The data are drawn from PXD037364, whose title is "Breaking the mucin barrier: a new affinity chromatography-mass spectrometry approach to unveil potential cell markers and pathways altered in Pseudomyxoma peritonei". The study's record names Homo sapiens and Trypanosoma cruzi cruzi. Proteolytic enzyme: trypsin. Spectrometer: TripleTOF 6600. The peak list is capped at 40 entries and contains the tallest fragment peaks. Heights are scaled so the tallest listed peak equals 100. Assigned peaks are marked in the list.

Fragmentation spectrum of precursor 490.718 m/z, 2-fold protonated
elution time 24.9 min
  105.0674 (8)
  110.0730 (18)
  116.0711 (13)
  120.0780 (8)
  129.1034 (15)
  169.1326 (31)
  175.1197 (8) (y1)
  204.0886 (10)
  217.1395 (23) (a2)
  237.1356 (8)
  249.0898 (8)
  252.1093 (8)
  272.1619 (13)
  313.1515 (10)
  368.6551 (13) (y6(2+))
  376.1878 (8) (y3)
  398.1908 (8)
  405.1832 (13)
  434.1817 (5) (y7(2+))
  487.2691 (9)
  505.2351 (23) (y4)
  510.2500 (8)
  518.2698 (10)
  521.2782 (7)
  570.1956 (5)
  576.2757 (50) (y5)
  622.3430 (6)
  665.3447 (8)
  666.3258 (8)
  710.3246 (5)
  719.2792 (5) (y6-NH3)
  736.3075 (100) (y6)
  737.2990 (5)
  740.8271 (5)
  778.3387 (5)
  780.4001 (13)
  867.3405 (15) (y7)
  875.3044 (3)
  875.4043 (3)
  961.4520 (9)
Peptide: LMC(+57.02)AESNR, very high
Elemental formula: C37H65N13O14S2 | Calculated mass: 979.4215 Da | Protein match: Complement factor D (CFD, P00746) | Protein positions: 193-200 | Taxon: Homo sapiens | Measured neutral mass: 979.421 Da | Residues the ladder does not order: S6-N7